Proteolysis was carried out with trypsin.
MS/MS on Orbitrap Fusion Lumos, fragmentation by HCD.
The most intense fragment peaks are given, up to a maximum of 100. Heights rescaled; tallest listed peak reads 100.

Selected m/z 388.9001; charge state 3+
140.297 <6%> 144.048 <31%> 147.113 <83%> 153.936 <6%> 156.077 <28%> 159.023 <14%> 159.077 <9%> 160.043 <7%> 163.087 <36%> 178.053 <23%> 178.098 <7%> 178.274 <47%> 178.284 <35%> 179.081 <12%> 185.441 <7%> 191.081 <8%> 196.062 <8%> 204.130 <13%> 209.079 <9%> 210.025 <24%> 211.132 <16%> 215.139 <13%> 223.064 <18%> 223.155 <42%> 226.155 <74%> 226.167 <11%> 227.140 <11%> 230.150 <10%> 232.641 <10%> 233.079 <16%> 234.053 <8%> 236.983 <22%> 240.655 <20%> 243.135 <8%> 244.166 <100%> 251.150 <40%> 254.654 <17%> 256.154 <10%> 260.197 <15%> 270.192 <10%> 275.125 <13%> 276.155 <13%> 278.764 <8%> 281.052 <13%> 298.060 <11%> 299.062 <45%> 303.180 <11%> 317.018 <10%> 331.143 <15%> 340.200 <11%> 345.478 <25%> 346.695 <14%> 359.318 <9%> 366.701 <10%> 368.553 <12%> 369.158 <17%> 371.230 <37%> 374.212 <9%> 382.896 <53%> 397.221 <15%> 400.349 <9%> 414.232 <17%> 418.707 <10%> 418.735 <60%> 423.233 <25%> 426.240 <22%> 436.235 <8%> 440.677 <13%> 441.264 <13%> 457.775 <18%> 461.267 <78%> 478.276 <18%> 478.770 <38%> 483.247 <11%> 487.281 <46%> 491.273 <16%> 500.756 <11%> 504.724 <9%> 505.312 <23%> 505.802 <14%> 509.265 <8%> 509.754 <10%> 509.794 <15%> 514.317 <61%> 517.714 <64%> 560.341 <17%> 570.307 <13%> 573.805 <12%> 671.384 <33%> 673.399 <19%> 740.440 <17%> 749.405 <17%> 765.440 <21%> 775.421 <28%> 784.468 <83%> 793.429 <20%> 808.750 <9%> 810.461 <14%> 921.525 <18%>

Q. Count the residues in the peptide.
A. Length: 10 residues.

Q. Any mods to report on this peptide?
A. No, none to report.

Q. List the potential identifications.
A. HLRTPSTKPK (prob. 0.99)

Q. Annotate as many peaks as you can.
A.
  147.11 y1 +K
  244.17 y2 +P
  560.34 y5 +STK
  457.78 y8^2 +RTP
  514.32 y9^2 +L
  251.15 b2 +HL
  204.13 b3^2 +R
  254.65 b4^2 +T
  303.18 b5^2 +P
  346.70 b6^2 +S
  793.43 b7 +T
  397.22 b7^2
  921.53 b8 +K
  461.27 b8^2
  509.79 b9^2 +P
  226.16 y2-18
  227.14 y2-17
  505.31 y9-18^2
  505.80 y9-17^2
  491.27 b4-17
  775.42 b7-18
  223.16 a2
  765.44 a7
  382.90 precursor-18^3
  414.23 int(PSTK)